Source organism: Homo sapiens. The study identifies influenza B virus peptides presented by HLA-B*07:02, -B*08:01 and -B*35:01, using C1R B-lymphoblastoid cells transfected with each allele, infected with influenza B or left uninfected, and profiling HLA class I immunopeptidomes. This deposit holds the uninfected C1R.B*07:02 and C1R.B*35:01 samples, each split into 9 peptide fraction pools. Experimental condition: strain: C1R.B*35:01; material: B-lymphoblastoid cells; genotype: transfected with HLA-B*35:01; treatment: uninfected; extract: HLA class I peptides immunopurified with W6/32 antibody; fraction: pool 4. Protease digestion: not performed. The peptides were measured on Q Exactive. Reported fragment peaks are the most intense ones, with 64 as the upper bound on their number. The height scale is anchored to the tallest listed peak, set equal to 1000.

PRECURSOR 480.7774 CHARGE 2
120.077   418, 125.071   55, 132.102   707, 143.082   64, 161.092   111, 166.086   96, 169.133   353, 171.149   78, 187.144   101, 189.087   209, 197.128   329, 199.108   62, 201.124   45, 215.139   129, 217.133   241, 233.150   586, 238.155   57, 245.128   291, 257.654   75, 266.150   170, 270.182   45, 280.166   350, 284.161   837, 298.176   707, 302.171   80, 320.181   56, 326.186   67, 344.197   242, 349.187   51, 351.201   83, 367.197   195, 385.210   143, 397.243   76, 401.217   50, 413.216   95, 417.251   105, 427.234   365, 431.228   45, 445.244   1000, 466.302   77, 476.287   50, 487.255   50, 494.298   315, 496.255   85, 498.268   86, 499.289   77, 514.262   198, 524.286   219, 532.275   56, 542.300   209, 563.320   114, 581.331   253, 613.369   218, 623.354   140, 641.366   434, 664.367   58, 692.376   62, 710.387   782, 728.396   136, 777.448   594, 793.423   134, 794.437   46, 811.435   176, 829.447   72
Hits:
  FPVTPVSTL	leaning
  PFVTPVSTL	doubtful
Measured neutral mass: 959.540 Da
Fragment matches (best match):
120.077   418 (unassigned), 125.071   55 (unassigned), 132.102   707 (y1), 143.082   64 (unassigned), 161.092   111 (internal ST-CO), 166.086   96 (unassigned), 169.133   353 (internal PV-CO), 171.149   78 (unassigned), 187.144   101 (unassigned), 189.087   209 (internal ST), 197.128   329 (internal PV), 199.108   62 (internal TP), 201.124   45 (internal VT), 215.139   129 (y2-H2O), 217.133   241 (a2), 233.150   586 (y2), 238.155   57 (unassigned), 245.128   291 (b2), 257.654   75 (unassigned), 266.150   170 (internal PVS-H2O), 270.182   45 (unassigned), 280.166   350 (internal PVT-H2O), 284.161   837 (internal PVS), 298.176   707 (internal PVT), 302.171   80 (y3-H2O), 320.181   56 (y3), 326.186   67 (b3-H2O), 344.197   242 (b3), 349.187   51 (unassigned), 351.201   83 (unassigned), 367.197   195 (unassigned), 385.210   143 (internal TPVS), 397.243   76 (internal VTPV), 401.217   50 (unassigned), 413.216   95 (unassigned), 417.251   105 (a4), 427.234   365 (b4-H2O), 431.228   45 (unassigned), 445.244   1000 (b4), 466.302   77 (unassigned), 476.287   50 (unassigned), 487.255   50 (unassigned), 494.298   315 (internal PVTPV), 496.255   85 (unassigned), 498.268   86 (unassigned), 499.289   77 (unassigned), 514.262   198 (unassigned), 524.286   219 (b5-H2O), 532.275   56 (unassigned), 542.300   209 (b5), 563.320   114 (unassigned), 581.331   253 (internal PVTPVS), 613.369   218 (a6), 623.354   140 (b6-H2O), 641.366   434 (b6), 664.367   58 (unassigned), 692.376   62 (unassigned), 710.387   782 (b7-H2O), 728.396   136 (b7), 777.448   594 (unassigned), 793.423   134 (unassigned), 794.437   46 (unassigned), 811.435   176 (b8-H2O), 829.447   72 (b8)